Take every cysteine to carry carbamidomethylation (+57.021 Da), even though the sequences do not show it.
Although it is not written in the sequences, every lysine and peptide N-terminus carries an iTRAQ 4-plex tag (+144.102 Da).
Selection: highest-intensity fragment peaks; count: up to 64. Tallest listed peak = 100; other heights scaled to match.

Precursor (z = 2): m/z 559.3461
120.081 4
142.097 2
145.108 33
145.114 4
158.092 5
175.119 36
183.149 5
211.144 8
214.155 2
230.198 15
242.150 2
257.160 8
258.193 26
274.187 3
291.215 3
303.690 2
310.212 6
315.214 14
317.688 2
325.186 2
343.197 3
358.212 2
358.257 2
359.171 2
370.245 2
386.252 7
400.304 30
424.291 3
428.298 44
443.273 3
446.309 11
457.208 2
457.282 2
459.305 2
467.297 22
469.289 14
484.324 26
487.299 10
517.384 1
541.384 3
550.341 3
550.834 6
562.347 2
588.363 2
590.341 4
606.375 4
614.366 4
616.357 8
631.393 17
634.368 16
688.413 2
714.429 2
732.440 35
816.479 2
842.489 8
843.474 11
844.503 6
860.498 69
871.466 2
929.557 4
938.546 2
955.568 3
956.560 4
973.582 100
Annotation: y1 +R 175.12; y2 +V 274.19; y4 +PL 484.32; y5 +F 631.39; y6 +T 732.44; y7 +Q 860.50; b1 +L 258.19; b2 +Q 386.25; b3 +T 487.30; b4 +F 634.37; b6 +PL 844.50; y1-17 158.09; y2-17 257.16; y3-17 370.25; y4-17 467.30; y5-17 614.37; y6-18 714.43; y6-17^2 358.21; y7-18 842.49; y7-17 843.47; b3-18 469.29; b4-18 616.36; a1 230.20; a2 358.26; a3 459.31; a4 606.38; precursor-18^2 550.34; precursor-17^2 550.83; PL-28 internal 183.15; PL internal 211.14; PLV internal 310.21; FPLV internal 457.28; immonium F 120.08; cleaved tag 145.11
Candidate sequences: {"LQTFPLVR": "near certain"}
Mods: only the fixed ones
Molecular formula: C50[13C]3H88N13[15N]O12
Mass error: -0.1 ppm
Cleavages seen: 6 of 7

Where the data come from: organism=Mus musculus. Pooled sperm proteins reduced with DTT, alkylated with iodoacetamide, trypsin digested overnight, iTRAQ labelled; analysed on a Q Exactive. Sample details: material: sperm; itraq mix: Cmtm4 knockout and wild type. The protease here was trypsin. Measurements were performed with Q Exactive as the instrument.